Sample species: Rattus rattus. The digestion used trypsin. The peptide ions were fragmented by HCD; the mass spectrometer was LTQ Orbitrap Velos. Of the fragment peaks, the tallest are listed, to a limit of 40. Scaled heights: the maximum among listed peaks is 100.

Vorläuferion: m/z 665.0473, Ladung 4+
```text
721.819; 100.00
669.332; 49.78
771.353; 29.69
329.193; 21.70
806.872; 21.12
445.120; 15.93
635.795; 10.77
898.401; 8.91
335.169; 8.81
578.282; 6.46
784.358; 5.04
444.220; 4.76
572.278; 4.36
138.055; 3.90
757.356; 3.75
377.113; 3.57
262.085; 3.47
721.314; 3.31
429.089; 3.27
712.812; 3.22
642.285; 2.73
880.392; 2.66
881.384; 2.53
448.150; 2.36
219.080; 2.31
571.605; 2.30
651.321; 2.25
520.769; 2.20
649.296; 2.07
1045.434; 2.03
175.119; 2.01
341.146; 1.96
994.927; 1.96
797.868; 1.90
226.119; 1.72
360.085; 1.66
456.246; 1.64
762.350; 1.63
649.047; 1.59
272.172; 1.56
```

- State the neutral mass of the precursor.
  Evaluating 4 × (m/z − 1.00728) gives 2656.160 Da.

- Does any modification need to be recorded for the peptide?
  Yep: an iTRAQ 8-plex tag on the N-terminus and oxidation on M13.

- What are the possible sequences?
  [iTRAQ8plex]-SSRFEEDDGDVAM[Oxidation]NDPQDGPR
Reliability: almost certain

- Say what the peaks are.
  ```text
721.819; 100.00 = b10 2+
669.332; 49.78 = y6
771.353; 29.69 = b11 2+
329.193; 21.70 = y3
806.872; 21.12 = b12 2+
445.120; 15.93 = n/a
635.795; 10.77 = b8 2+
898.401; 8.91 = y8
335.169; 8.81 = y6 2+
578.282; 6.46 = b7 2+
784.358; 5.04 = y7
444.220; 4.76 = y4
572.278; 4.36 = y5
138.055; 3.90 = n/a
757.356; 3.75 = n/a
377.113; 3.57 = M[Oxidation]ND internal
262.085; 3.47 = M[Oxidation]N internal
721.314; 3.31 = n/a
429.089; 3.27 = n/a
712.812; 3.22 = b10-H2O 2+
642.285; 2.73 = n/a
880.392; 2.66 = b13 2+
881.384; 2.53 = n/a
448.150; 2.36 = AM[Oxidation]ND internal
219.080; 2.31 = AM[Oxidation] internal
571.605; 2.30 = n/a
651.321; 2.25 = y6-H2O
520.769; 2.20 = b6 2+
649.296; 2.07 = parent-CH4SO 4+ iso1
1045.434; 2.03 = y9
175.119; 2.01 = y1
341.146; 1.96 = DPQ internal
994.927; 1.96 = b15 2+
797.868; 1.90 = b12-H2O 2+
226.119; 1.72 = PQ internal
360.085; 1.66 = n/a
456.246; 1.64 = b5 2+
762.350; 1.63 = b11-H2O 2+
649.047; 1.59 = parent-CH4SO 4+
272.172; 1.56 = y2
```

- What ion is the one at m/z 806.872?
  m/z 806.872 is due to b12 2+, that is, the first 12 residues (SSRFEEDDGDVA), charge 2+.

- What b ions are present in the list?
  b5, b6, b7, b8, b10, b11, b12, b13 and b15.